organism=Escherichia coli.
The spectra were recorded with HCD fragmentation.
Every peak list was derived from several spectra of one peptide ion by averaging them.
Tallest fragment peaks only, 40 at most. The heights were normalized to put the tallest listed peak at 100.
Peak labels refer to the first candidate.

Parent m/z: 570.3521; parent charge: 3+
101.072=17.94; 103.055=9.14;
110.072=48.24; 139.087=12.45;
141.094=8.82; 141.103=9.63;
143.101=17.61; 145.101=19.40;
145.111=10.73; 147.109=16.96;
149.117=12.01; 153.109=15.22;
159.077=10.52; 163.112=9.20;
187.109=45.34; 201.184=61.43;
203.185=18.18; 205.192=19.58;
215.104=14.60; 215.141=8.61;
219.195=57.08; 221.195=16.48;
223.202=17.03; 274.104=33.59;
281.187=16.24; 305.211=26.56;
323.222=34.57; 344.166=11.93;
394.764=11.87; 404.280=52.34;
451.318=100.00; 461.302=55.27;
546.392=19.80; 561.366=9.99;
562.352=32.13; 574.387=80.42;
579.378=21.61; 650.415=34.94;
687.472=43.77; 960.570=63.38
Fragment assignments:
y1: 451.318
y2: 579.378
y3: 650.415
b1: 404.280
b2: 461.302
b3: 574.387
b4: 687.472
b7: 960.570
y2-H2O: 561.366
y2-NH3: 562.352
a3: 546.392
internal TG: 159.077
internal DV-CO: 187.109
internal DV: 215.104
internal LT: 215.141
internal TGD: 274.104
imm. Q: 101.072
intact tag: 305.211
Peptide call: [iTRAQ8plex]-VGLLTGDVAQK[iTRAQ8plex] (confidence 99%)
Formula: C62[13C]14H133N19[15N]2O22
Theoretical neutral mass: 1708.0344 Da
From protein: ATP-dependent RNA helicase RhlB (rhlB, P0A8J8)
Position in protein: 283-293
Protein's organism: Escherichia coli